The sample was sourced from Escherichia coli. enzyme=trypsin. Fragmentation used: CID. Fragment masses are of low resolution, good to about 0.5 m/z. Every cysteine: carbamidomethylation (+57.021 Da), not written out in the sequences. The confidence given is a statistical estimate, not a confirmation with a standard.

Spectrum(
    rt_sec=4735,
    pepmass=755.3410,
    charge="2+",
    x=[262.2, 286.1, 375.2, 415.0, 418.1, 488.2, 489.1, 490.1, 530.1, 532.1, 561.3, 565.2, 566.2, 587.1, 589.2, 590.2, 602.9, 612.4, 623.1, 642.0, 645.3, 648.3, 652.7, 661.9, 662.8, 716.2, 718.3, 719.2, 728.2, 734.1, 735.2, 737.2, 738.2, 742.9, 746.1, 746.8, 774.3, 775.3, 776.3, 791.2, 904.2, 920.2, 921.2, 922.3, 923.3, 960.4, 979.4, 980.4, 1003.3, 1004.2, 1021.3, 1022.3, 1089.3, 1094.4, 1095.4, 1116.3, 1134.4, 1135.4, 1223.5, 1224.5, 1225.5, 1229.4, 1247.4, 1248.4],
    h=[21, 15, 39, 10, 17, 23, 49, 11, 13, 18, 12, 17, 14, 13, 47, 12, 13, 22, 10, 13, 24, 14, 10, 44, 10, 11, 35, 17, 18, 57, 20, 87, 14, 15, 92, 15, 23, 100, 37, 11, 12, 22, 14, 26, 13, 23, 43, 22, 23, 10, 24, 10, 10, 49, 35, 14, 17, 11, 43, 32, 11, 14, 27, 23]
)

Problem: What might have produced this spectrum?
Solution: EQEYWEGVAGWR (very high, 99%)

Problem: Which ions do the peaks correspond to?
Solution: 418.1 y3, 489.1 y4, 645.3 y6, 774.3 y7, 960.4 y8, 922.3 b7, 1021.3 b8, 532.1 b4-H2O, 718.3 b5-H2O, 904.2 b7-H2O, 1003.3 b8-H2O, 746.1 p-H2O²⁺, 490.1 y4 13C, 923.3 b7 13C, 1004.2 b8-H2O 13C, 1022.3 b8 13C

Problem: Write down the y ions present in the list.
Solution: y3, y4, y6, y7 and y8.